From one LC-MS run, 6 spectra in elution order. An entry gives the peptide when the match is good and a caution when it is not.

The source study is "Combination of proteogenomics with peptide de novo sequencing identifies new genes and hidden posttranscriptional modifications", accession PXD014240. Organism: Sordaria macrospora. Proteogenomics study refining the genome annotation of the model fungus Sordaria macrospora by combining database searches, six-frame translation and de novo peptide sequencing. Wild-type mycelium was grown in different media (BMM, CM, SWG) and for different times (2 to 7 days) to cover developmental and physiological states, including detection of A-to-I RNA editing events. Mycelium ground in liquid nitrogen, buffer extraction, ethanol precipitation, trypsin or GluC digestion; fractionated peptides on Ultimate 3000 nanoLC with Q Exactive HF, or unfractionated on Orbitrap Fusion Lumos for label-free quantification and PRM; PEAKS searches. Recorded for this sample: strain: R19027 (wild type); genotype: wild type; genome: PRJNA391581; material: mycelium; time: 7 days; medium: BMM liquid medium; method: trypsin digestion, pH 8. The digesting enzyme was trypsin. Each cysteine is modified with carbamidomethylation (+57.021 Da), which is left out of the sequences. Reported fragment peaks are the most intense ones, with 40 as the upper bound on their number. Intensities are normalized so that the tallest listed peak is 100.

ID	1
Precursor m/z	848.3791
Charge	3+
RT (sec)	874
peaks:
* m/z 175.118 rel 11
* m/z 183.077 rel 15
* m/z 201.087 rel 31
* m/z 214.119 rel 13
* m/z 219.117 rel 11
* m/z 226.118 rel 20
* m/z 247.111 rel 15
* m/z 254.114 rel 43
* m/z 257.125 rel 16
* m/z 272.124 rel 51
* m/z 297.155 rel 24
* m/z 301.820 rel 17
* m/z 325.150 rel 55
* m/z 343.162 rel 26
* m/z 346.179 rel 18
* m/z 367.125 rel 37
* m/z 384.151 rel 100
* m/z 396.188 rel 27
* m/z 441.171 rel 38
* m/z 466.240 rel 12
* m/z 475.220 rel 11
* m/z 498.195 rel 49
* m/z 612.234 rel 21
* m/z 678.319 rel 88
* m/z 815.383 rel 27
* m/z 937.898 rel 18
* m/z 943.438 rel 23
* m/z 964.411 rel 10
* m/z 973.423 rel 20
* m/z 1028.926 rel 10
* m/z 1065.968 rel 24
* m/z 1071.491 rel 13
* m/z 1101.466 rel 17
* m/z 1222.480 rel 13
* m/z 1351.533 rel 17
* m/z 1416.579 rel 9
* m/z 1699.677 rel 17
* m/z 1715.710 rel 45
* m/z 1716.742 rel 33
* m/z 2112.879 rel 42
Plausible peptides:
1. EAAAAGQAGTPTTSHSHQDINGGPD[Dehydrated]GN - very low
Interpreted peaks: b2-H2O at 183.077, b2 at 201.087, int. AAA at 214.119, b3-H2O at 254.114, int. AGQ at 257.125, b3 at 272.124, b4-H2O at 325.150, b4 at 343.162, y4-NH3 at 367.125, y4 at 384.151, b5-H2O at 396.188, y5 at 441.171, y6 at 498.195, y7 at 612.234, y20-NH3(2+) at 964.411, b23-H2O(2+) at 1071.491, y14 at 1416.579, y17 at 1715.710, y22-NH3 at 2112.879

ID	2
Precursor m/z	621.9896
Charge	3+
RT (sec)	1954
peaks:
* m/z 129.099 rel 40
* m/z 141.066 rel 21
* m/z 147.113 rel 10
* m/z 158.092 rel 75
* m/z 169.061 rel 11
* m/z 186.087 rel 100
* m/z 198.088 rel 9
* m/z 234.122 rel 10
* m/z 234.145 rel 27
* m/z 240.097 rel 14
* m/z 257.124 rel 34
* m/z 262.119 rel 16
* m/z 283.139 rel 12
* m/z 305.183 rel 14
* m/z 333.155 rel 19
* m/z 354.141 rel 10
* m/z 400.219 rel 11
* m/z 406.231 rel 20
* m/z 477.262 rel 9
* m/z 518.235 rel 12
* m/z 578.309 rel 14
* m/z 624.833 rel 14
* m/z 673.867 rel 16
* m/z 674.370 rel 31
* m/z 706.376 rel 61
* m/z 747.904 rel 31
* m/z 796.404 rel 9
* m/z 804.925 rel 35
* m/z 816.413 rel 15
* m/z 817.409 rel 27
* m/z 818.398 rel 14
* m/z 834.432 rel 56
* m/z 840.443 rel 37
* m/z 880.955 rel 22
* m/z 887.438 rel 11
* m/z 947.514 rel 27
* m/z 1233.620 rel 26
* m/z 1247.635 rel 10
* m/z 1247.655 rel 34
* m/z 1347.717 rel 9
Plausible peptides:
1. NAANFVGDK[Methyl]VQGATATASK - low
2. NAANFVGD[Methyl]KVQGATATASK - very low
Localization is not certain.
Interpreted peaks for the first candidate: y1 at 147.113, a2 at 158.092, b2-NH3 at 169.061, b2 at 186.087, int. NF-CO at 234.122, y2 at 234.145, b3-NH3 at 240.097, b3 at 257.124, int. NF at 262.119, y3 at 305.183, int. ANF at 333.155, b4-NH3 at 354.141, y4 at 406.231, y5 at 477.262, b5 at 518.235, y6 at 578.309, y14(2+) at 673.867, y8 at 706.376, y9-H2O at 816.413, y9-NH3 at 817.409, y9 at 834.432, y13 at 1247.655

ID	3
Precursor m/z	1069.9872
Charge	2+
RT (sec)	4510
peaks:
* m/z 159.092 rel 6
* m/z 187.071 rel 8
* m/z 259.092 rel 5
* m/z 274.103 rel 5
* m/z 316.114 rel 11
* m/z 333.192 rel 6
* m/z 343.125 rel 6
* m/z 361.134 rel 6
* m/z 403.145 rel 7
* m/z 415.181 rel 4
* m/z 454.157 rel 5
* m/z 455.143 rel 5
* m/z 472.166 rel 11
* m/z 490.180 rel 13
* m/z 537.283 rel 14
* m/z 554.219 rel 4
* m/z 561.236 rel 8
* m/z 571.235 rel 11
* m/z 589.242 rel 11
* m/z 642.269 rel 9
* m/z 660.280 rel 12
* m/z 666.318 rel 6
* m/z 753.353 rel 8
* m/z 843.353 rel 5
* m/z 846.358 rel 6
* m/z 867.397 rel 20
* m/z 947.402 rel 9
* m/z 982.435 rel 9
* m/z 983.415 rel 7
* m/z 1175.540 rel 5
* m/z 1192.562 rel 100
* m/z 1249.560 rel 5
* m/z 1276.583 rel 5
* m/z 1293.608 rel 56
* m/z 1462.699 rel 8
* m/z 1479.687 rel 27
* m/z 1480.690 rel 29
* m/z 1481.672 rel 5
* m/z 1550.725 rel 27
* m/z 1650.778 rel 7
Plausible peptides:
1. SSGQ[Deamidated]EVAWTPIDNSEGFWK - fairly high
Precursor error: +0.3 ppm
Interpreted peaks: imm(W) at 159.092, int. GQ[Deamidated] at 187.071, int. Q[Deamidated]E at 259.092, int. SGQ[Deamidated] at 274.103, int. GQ[Deamidated]E at 316.114, y2 at 333.192, b4-H2O at 343.125, b4 at 361.134, int. SGQ[Deamidated]E at 403.145, int. GQ[Deamidated]EV at 415.181, b5-H2O at 472.166, b5 at 490.180, y4 at 537.283, b6-H2O at 571.235, b6 at 589.242, b7-H2O at 642.269, b7 at 660.280, y5 at 666.318, y6 at 753.353, b8 at 846.358, y7 at 867.397, b9 at 947.402, y8 at 982.435, y10-NH3 at 1175.540, y10 at 1192.562, y11-NH3 at 1276.583, y11 at 1293.608, y12 at 1479.687, y12+i at 1480.690, y13 at 1550.725

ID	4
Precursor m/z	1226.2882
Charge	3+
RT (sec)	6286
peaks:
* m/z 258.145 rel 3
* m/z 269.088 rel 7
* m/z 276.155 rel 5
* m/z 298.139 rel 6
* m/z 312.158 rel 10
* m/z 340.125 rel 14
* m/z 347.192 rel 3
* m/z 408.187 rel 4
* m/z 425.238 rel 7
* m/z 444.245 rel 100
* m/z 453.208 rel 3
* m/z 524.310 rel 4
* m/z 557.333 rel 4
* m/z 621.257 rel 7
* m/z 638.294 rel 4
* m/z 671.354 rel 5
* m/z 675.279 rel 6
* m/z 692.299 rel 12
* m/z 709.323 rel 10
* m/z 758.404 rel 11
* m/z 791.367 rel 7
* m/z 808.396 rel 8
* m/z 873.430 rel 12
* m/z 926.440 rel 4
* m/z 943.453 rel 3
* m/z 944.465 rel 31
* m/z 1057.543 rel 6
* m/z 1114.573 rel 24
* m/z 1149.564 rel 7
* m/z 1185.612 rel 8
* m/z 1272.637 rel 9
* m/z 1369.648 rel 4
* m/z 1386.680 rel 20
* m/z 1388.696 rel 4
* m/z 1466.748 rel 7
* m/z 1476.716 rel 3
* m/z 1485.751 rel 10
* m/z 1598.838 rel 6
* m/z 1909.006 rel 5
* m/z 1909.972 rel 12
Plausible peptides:
1. D[Dehydrated]GNAINAAVQNVVDLYGAPDVLVNSAGIADSNIPAEK - fairly high
Precursor error: +1.3 ppm
Interpreted peaks: y2-H2O at 258.145, b3 at 269.088, y2 at 276.155, int. PAE at 298.139, int. PDV at 312.158, b4 at 340.125, y3 at 347.192, int. PDVL at 425.238, y4 at 444.245, b5 at 453.208, int. PDVLV at 524.310, y5 at 557.333, b7-NH3 at 621.257, b7 at 638.294, b8-NH3 at 692.299, b8 at 709.323, y7 at 758.404, b9-NH3 at 791.367, b9 at 808.396, y8 at 873.430, y9 at 944.465, y10 at 1057.543, y11 at 1114.573, b12 at 1149.564, y12 at 1185.612, y13 at 1272.637, y14-NH3 at 1369.648, y14 at 1386.680, y15 at 1485.751, y16 at 1598.838, y19 at 1909.972

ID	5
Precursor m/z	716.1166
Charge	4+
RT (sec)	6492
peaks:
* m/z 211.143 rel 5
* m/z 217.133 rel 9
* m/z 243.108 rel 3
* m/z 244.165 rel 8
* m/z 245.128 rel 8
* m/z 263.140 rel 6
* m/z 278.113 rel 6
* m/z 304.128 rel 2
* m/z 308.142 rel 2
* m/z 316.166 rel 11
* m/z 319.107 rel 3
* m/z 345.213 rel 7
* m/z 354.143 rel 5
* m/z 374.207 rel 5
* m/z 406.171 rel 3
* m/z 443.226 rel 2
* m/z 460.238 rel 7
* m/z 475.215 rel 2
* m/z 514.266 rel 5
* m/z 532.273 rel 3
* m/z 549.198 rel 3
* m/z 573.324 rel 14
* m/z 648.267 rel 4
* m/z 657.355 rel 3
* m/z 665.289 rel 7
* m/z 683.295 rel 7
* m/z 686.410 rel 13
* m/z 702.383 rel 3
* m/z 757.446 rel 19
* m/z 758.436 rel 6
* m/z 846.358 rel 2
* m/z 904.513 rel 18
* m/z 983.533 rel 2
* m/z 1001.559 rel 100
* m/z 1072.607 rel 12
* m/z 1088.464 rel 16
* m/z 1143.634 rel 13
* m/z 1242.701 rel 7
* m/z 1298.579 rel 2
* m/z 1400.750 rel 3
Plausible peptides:
1. W[Trp->Kynurenin]YETVYNQPIYSAVAAPFALLDTPK - fairly high
Precursor error: +1.7 ppm
Interpreted peaks: int. PI at 211.143, int. PF-CO at 217.133, int. NQ at 243.108, y2 at 244.165, int. PF at 245.128, int. VY at 263.140, int. YN at 278.113, int. APF at 316.166, y3 at 345.213, b2 at 354.143, int. PIY at 374.207, int. YNQ at 406.171, y4 at 460.238, int. PIYSA at 532.273, y5 at 573.324, int. PFALLD at 657.355, b5-H2O at 665.289, b5 at 683.295, y6 at 686.410, y7 at 757.446, b6 at 846.358, y8 at 904.513, y9 at 1001.559, y10 at 1072.607, b8 at 1088.464, y11 at 1143.634, y12 at 1242.701

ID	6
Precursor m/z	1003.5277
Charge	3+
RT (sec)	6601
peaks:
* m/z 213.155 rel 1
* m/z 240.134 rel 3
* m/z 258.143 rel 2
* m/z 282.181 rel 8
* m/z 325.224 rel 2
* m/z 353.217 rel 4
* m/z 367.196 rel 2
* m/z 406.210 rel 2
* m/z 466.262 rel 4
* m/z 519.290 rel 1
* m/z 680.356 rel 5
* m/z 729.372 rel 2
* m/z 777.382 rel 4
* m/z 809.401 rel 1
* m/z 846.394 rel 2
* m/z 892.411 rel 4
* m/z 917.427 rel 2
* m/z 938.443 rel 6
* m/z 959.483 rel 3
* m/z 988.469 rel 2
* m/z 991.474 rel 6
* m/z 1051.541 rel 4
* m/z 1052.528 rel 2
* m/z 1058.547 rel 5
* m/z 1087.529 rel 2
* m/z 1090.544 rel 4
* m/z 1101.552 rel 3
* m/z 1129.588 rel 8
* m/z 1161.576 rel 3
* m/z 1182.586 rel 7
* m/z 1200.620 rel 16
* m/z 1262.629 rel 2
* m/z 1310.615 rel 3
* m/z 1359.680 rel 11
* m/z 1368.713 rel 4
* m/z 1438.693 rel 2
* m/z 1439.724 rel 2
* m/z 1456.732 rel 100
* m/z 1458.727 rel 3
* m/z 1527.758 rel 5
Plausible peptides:
1. LVGN[Deamidated]NALEFVAAPALAPPTAVVDEELMQK - low
2. LVGNN[Deamidated]ALEFVAAPALAPPTAVVDEELMQK - low
Localization is not certain.
Interpreted peaks for the first candidate: int. AAP at 240.134, y2-NH3 at 258.143, int. PAL at 282.181, int. APAL at 353.217, b4-H2O at 367.196, y3 at 406.210, int. PPTAV at 466.262, y4 at 519.290, y6 at 777.382, y7 at 892.411, b9 at 959.483, y8 at 991.474, b10 at 1058.547, y9 at 1090.544, b11 at 1129.588, y10 at 1161.576, b12 at 1200.620, y11 at 1262.629, y12 at 1359.680, b14 at 1368.713, y13-NH3 at 1439.724, y13 at 1456.732, y14 at 1527.758